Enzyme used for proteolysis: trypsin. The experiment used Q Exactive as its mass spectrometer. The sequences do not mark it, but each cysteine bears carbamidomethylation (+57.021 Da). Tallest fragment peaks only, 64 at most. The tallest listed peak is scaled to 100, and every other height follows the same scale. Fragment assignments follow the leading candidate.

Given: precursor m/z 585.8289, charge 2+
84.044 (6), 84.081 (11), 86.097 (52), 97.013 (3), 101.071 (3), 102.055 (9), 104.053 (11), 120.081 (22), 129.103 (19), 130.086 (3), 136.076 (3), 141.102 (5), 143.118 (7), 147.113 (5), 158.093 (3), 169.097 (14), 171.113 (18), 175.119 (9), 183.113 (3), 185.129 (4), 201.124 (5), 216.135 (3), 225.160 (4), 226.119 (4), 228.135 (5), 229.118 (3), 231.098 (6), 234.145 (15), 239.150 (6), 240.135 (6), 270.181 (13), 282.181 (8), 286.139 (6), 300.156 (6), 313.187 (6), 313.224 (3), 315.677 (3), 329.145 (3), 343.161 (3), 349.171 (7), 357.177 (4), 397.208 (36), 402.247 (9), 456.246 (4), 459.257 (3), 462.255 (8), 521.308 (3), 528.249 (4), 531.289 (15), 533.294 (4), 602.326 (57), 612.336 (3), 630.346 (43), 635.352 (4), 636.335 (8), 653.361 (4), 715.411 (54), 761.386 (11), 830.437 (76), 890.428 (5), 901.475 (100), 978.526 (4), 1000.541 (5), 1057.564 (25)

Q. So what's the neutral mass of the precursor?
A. 1169.643 Da, i.e. (m/z − 1.00728) × 2.

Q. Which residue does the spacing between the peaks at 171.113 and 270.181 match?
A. The difference is 99.068, which corresponds to valine (V), residue mass 99.068.

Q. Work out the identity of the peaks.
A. 175.119 (y1), 402.247 (y3), 531.289 (y4), 602.326 (y5), 715.411 (y6), 830.437 (y7), 901.475 (y8), 1000.541 (y9), 1057.564 (y10), 171.113 (b2), 270.181 (b3), 456.246 (b5), 158.093 (y1-NH3), 978.526 (b10-H2O), 143.118 (a2), 185.129 (int(IA)), 201.124 (int(DI-CO)), 228.135 (int(QV)), 229.118 (int(DI)), 286.139 (int(VAD)), 300.156 (int(ADI)), 329.145 (int(AEQ)), 343.161 (int(GVAD)), 357.177 (int(EQV)), 84.044 (imm E-H2O), 86.097 (imm L/I), 101.071 (imm Q), 102.055 (imm E)

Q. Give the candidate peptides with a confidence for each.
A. LGVADIAEQVR 0.99
Another precursor seems to contribute: QKPALDLTEMPALDSK [z=3] - 147.113 (y1), 234.145 (y2), 349.171 (y3), 462.255 (y4), 533.294 (y5), 630.346 (y6), 653.361 (b6), 761.386 (y7), 890.428 (y8)